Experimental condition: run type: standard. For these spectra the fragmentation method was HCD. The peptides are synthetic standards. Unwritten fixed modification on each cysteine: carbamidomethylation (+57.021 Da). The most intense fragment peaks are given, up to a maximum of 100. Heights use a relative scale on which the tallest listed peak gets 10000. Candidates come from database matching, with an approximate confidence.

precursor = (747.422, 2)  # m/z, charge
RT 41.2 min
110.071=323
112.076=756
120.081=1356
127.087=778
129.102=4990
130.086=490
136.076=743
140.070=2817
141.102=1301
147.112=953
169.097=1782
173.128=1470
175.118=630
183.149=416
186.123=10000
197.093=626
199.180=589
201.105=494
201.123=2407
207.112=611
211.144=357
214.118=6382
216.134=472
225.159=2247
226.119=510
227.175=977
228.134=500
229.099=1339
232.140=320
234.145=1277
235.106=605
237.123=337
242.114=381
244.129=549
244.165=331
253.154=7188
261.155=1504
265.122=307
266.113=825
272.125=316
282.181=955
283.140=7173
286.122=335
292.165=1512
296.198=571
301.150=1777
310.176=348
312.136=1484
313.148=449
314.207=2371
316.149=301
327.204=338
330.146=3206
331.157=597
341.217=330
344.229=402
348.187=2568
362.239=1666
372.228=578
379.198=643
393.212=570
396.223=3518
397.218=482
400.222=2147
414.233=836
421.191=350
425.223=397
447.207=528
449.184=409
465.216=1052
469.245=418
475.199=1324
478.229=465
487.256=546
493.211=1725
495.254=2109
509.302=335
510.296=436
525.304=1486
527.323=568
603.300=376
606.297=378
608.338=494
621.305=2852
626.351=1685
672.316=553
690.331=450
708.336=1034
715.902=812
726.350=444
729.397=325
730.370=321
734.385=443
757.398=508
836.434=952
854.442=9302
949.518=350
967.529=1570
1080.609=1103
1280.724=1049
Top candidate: NVSILIPMTYKSK (0.99)
Formula: C68H116N16O19S | Explained intensity: 64% | Bonds covered: 11 of 12 | Precursor neutral mass: 1492.829 Da
Marked peaks: 147.112 = y1, 234.145 = y2, 362.239 = y3, 525.304 = y4, 626.351 = y5, 757.398 = y6, 379.198 = y6^2, 854.442 = y7, 967.529 = y8, 1080.609 = y9, 1280.724 = y11, 214.118 = b2, 301.150 = b3, 414.233 = b4, 527.323 = b5, 129.102 = y1-H2O, 130.086 = y1-NH3, 216.134 = y2-H2O, 344.229 = y3-H2O, 608.338 = y5-H2O, 836.434 = y7-H2O, 949.518 = y8-H2O, 197.093 = b2-NH3, 283.140 = b3-H2O, 396.223 = b4-H2O, 509.302 = b5-H2O, 510.296 = b5-NH3, 186.123 = a2, 173.128 = internal-SI-CO, 183.149 = internal-IP-CO, 199.180 = internal-IL-CO, 201.105 = internal-PM-CO, 201.123 = internal-SI, 211.144 = internal-IP, 227.175 = internal-IL, 229.099 = internal-PM, 292.165 = internal-YK, 296.198 = internal-SIL-H2O, 312.136 = internal-PMT-H2O, 314.207 = internal-SIL, 330.146 = internal-PMT, 393.212 = internal-TYK, 493.211 = internal-PMTY, 621.305 = internal-PMTYK, 708.336 = internal-PMTYKS, 136.076 = Y immonium